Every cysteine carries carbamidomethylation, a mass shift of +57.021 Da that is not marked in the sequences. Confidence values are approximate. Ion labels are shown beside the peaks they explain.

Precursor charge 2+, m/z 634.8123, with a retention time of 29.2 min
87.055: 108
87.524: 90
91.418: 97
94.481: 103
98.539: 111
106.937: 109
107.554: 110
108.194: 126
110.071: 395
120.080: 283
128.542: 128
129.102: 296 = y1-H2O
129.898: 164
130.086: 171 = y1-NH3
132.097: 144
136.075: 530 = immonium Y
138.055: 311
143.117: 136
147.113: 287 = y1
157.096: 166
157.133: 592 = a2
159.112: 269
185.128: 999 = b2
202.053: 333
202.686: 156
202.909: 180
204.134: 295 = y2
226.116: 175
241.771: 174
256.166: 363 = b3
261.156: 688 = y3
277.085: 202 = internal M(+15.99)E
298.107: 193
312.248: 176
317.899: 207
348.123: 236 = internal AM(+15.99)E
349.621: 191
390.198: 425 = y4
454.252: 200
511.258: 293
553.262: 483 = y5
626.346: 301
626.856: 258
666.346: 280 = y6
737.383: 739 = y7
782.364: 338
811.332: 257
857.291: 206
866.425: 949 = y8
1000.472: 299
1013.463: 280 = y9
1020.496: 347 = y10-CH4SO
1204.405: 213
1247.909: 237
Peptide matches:
* LAAM(+15.99)EALYEGGK - 0.99
Theoretical neutral mass: 1267.6118 Da; Error: -1.4 ppm; Intensity explained: 53%; Bond coverage: 10 of 11; Measured neutral mass: 1267.610 Da; Order not fixed by the main ion series: L1-A2

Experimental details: The sample derives from Prevotella intermedia ATCC 25611 = DSM 20706. Sample details: strain: ATCC 25611; medium: brain-heart infusion and tryptic soy broth with hemin, vitamin K and cysteine; time: 24 h growth. The sample was digested using trypsin. Instrument | Orbitrap Fusion Lumos.